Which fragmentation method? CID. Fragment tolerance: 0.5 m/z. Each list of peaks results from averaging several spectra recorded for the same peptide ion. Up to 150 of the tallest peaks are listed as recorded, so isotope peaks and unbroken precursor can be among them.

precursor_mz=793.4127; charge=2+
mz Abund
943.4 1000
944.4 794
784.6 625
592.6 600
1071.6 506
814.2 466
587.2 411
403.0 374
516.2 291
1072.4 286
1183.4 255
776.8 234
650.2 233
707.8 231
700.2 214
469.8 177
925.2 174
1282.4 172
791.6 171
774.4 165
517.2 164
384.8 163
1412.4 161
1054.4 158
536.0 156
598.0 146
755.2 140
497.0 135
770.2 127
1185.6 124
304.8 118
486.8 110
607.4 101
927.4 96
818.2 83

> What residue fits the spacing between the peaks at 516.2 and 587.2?
The spacing of 71.0 matches alanine (A), whose residue mass is 71.0.

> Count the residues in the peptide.
Number of residues: 14.

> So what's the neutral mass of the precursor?
In daltons, 1584.811, from (m/z − 1.00728) × 2.

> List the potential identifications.
#1 GNDDLKENIAIVER | 99%

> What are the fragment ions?
384.8 b4-NH3
403.0 y3
497.0 b5-H2O
516.2 y4
536.0 y9(2+) or b10(2+)
587.2 y5
592.6 y10(2+) or b11(2+)
650.2 y11(2+)
700.2 y6
707.8 y12(2+)
755.2 b7-NH3
784.6 precursor-H2O(2+)
814.2 y7
943.4 y8
1054.4 y9-NH3
1071.6 y9
1072.4 y9 M+1
1183.4 b11
1282.4 b12

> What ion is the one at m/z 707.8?
At m/z 707.8: y12(2+), corresponding to the last 12 residues (DDLKENIAIVER), charge 2+.

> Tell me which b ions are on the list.
b11 and b12.

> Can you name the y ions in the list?
y3, y4, y5, y6, y7, y8, y9, y11 and y12.